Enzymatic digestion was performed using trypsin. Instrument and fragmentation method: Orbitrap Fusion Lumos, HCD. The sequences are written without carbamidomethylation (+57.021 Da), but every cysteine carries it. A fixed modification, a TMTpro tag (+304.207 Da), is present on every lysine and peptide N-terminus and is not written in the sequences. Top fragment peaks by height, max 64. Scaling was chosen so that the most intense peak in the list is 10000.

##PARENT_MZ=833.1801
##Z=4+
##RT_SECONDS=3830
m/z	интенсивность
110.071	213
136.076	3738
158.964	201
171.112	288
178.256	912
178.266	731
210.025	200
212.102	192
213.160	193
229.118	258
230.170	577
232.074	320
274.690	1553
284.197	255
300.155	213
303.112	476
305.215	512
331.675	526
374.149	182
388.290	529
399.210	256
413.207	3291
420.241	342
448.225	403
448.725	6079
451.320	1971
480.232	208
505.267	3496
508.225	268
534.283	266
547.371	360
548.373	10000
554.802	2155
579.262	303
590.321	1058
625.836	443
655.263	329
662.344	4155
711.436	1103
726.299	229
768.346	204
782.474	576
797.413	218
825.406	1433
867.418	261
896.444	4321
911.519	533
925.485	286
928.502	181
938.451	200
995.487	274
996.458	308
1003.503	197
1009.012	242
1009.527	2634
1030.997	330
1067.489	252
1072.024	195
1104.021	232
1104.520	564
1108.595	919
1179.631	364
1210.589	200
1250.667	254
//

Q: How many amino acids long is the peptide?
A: Number of residues: 27.

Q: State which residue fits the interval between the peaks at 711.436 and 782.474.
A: Measured gap 71.038 versus residue mass 71.037: a match to alanine (A).

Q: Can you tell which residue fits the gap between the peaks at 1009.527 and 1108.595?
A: Observed 99.068, residue mass 99.068, matched to valine (V).

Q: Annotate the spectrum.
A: {"y(1) +K": 451.320, "y(2) +P": 548.373, "y(2)^2": 274.690, "y(3) +Y": 711.436, "y(4) +A": 782.474, "y(5) +E": 911.519, "b(1) +D": 420.241, "b(3) +GG": 534.283, "b(4) +Q": 662.344, "b(5) +Y": 825.406, "b(6) +A": 896.444, "b(7) +L": 1009.527, "b(8) +V": 1108.595, "b(9) +A": 1179.631, "b(10) +A": 1250.667, "b(20)^2": 1104.021, "a(5)": 797.413, "int. VA": 171.112, "int. LV": 213.160, "int. VE": 229.118, "int. AC": 232.074, "int. ALV": 284.197, "int. VEA": 300.155, "int. AAC": 303.112, "int. AACA": 374.149, "immonium H": 110.071, "immonium Y": 136.076, "whole tag": 305.215, "b(20)^2 13C": 1104.520}

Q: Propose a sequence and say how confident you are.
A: DGGQYALVAACAAGGQGHAM[Oxidation]IVEAYPK 99%

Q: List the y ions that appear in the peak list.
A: y1, y2, y3, y4 and y5.

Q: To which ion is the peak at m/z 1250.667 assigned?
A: The peak at m/z 1250.667 is assigned to b(10), which represents the first 10 residues (DGGQYALVAA), charge 1+.

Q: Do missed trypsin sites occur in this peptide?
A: No site was missed.